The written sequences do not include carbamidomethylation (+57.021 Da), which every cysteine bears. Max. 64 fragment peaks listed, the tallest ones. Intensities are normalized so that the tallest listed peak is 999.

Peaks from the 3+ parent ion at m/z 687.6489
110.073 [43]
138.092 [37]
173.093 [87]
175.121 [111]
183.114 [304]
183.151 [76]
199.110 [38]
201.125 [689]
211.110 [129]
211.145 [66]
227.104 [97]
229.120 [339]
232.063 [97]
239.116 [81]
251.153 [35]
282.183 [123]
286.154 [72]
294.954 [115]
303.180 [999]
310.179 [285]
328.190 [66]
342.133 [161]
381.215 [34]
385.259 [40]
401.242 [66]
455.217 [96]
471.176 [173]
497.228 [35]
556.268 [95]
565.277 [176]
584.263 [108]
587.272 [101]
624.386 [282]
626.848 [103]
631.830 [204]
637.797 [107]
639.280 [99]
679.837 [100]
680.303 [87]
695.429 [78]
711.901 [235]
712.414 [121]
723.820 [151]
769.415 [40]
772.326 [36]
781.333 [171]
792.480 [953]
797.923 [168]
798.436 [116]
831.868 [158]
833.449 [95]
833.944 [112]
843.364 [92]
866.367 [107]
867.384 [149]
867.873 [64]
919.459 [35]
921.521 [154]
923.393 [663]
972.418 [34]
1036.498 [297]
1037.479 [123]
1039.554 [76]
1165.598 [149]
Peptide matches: {"EVVATN[+0.9840]GDTHLGGEDFDQR": "99%"}
Chemical formula: C85H129N25O35
Precursor error: +8.0 ppm
Bonds covered: 13 of 18
Source protein: Endoplasmic reticulum chaperone BiP (HSPA5, P11021)
Organism: Homo sapiens
Precursor neutral mass: 2059.925 Da
Peak identities:
y2+ 303.18
a2+ 201.13
y8+ 923.39
b2+ 229.12
b3-H2O+ 310.18
y4+ 565.28
y14++ 781.33
y15++ 831.87
y13++ 723.82
y16++ 867.38
b2-H2O+ 211.11
y1+ 175.12
y11++ 637.80
y7+ 866.37
y10++ 587.27
y5+ 680.30
int AT 173.09
int TH 239.12
y2-NH3+ 286.15
b3+ 328.19
imm(H) 110.07
y14-H2O++ 772.33
int HL 251.15
b4-H2O+ 381.22

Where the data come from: Sample organism: Homo sapiens. How were the ions fragmented? By HCD.